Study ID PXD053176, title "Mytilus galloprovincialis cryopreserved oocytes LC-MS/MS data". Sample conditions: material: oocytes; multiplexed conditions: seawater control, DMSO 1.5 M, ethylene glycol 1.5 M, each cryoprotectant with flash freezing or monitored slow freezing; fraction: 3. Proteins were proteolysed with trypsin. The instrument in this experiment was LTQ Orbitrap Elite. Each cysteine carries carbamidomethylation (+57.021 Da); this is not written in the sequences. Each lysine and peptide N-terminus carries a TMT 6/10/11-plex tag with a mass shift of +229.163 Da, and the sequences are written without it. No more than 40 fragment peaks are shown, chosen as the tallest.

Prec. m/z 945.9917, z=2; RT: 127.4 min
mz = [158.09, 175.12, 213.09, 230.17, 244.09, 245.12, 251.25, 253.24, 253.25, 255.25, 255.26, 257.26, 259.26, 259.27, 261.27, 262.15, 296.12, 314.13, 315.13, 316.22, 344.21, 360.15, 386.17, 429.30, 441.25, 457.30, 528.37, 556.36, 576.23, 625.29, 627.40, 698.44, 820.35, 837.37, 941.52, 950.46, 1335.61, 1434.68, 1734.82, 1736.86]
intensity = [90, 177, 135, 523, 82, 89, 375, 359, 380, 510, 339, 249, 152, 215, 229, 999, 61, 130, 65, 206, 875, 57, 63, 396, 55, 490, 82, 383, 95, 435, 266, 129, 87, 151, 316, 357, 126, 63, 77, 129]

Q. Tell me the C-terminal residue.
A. Arginine, R.

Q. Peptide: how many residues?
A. It has 15 residues.

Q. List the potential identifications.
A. NIVAAQDLPDTFDSR
Match confidence: very strong, 99%
Lower-ranked matches: n/a

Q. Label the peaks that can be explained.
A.
* 175.12 = y1
* 262.15 = y2
* 625.29 = y5
* 837.37 = y7
* 950.46 = y8
* 1335.61 = y12
* 1434.68 = y13
* 344.21 = b1
* 457.30 = b2
* 556.36 = b3
* 627.40 = b4
* 698.44 = b5
* 941.52 = b7
* 158.09 = y1-NH3
* 245.12 = y2-NH3
* 360.15 = y3-NH3
* 820.35 = y7-NH3
* 316.22 = a1
* 429.30 = a2
* 528.37 = a3
* 213.09 = int. PD
* 244.09 = int. QD
* 296.12 = int. PDT-H2O
* 314.13 = int. PDT
* 315.13 = int. AQD
* 386.17 = int. AAQD
* 576.23 = int. PDTFD
* 230.17 = tag ion